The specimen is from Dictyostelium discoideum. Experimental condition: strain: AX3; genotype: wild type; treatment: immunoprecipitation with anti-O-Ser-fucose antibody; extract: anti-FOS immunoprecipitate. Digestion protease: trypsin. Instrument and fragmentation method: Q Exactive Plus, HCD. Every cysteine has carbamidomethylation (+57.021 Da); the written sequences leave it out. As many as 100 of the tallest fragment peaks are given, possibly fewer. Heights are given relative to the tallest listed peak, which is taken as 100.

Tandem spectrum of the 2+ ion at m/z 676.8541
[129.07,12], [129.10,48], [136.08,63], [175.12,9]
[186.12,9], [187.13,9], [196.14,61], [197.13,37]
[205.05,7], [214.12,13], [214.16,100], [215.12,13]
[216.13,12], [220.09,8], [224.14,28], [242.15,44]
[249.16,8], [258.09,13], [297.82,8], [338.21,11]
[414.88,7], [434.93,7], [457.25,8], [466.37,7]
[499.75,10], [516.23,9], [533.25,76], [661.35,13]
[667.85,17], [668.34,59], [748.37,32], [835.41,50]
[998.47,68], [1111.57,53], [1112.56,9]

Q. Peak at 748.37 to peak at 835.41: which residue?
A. The observed gap, 87.04, agrees with the residue mass of serine (S), 87.03.

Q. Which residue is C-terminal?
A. That is arginine (R).

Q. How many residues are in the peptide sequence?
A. 11 residues.

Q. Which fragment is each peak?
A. 214.16 is a2, 533.25 is y4, 998.47 is y8, 136.08 is imm. Y, 668.34 is precursor-NH3²⁺, 1111.57 is y9, 835.41 is y7, 242.15 is b2, 748.37 is y6, 224.14 is b2-H2O, 667.85 is precursor-H2O²⁺, 258.09 is PC internal, 661.35 is y5, 216.13 is SK internal, 338.21 is b3-NH3, 499.75 is y8²⁺, 516.23 is y4-NH3, 175.12 is y1

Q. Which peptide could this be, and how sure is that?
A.
  QILYSSKPCTR	confident

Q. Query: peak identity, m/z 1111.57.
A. The m/z 1111.57 peak is y9, meaning the last 9 residues (LYSSKPCTR), charge 1+.

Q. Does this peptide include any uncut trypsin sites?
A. None.

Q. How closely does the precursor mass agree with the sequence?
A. The error is +1.3 ppm, given a calculated m/z of 676.8532.

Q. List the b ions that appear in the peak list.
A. b2.